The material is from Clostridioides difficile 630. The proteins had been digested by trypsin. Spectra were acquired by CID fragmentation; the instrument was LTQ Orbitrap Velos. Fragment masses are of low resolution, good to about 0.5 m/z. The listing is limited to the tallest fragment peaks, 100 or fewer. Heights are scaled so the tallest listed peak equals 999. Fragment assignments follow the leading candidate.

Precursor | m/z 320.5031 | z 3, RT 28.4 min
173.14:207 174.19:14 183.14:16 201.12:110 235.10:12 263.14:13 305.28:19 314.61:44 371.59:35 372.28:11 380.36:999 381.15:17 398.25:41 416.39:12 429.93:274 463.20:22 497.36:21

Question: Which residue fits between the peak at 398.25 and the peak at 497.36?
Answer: That is a gap of 99.11, so it matches valine (V) (residue mass 99.07).

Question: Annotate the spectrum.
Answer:
y3 398.25
y4 497.36
y6++ 380.36
y7++ 429.93
b2 201.12
b4 463.20
a2 173.14
p-H2O+++ 314.61

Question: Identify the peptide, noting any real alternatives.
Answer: TVDFVNHK
Chance of being right: 99%

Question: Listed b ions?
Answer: b2 and b4.

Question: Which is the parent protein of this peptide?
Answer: Glucose-6-phosphate isomerase (pgi, Q180C9), residues 357 to 364.

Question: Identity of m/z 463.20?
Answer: The ion b4 accounts for m/z 463.20: the first 4 residues (TVDF), charge 1+.